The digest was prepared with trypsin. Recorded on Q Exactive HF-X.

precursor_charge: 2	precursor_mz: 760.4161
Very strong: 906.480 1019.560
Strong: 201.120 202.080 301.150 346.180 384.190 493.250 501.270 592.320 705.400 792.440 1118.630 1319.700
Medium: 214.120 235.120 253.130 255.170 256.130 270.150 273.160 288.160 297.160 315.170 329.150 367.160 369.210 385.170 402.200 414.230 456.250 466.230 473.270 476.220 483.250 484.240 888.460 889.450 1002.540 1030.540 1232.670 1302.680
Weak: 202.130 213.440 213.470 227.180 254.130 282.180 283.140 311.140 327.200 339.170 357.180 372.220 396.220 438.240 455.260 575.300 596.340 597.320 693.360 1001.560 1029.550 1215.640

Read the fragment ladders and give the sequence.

The precursor at m/z 760.4161, charge 2+, has a neutral mass of 1518.818 Da.

The y-ion series, read from the C-terminus, with a start of 19.018 (water plus a proton):
y(n) 346.180: +327.162 = residues not identified by this step
y(n) 493.250: +147.070 = F
y(n) 592.320: +99.070 = V
y(n) 705.400: +113.080 = L/I
y(n) 792.440: +87.040 = S
y(n) 906.480: +114.040 = N
y(n) 1019.560: +113.080 = L/I
y(n) 1118.630: +99.070 = V
y(n) 1232.670: +114.040 = N
y(n) 1319.700: +87.030 = S
From the final y ion to the full peptide (MH+): 200.12 = a gap, perhaps L/I + S, or T + V

b ions read from the N-terminal end; the starting point is a proton (1.007):
b2 201.120: +200.113 = a gap, perhaps L/I + S, or T + V
b3 288.160: +87.040 = S
b4 402.200: +114.040 = N
b5 501.270: +99.070 = V

Putting the steps together: [gap 200.113]SNVLNSLVF[gap 327.162]. This is not a full sequence. Mass does not tell L from I, so L stands for either.

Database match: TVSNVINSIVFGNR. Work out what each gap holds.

200.113 Da is TV, whose residues add up to 200.116.
327.162 Da is GNR, whose residues add up to 327.166.
The whole peptide comes to 1518.815 Da, against 1518.818 measured.

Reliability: confident
Marked peaks: 346.180 y3; 493.250 y4; 592.320 y5; 705.400 y6; 792.440 y7; 906.480 y8; 1019.560 y9; 1118.630 y10; 1232.670 y11; 1319.700 y12; 201.120 b2; 288.160 b3; 402.200 b4; 501.270 b5; 476.220 y4-NH3; 575.300 y5-NH3; 888.460 y8-H2O; 889.450 y8-NH3; 1001.560 y9-H2O; 1002.540 y9-NH3; 1215.640 y11-NH3; 1302.680 y12-NH3; 270.150 b3-H2O; 384.190 b4-H2O; 385.170 b4-NH3; 483.250 b5-H2O; 484.240 b5-NH3; 596.340 b6-H2O; 597.320 b6-NH3; 473.270 a5; 202.080 int SN; 214.120 int NV; 283.140 int VSN-H2O; 301.150 int VSN; 327.200 int NVI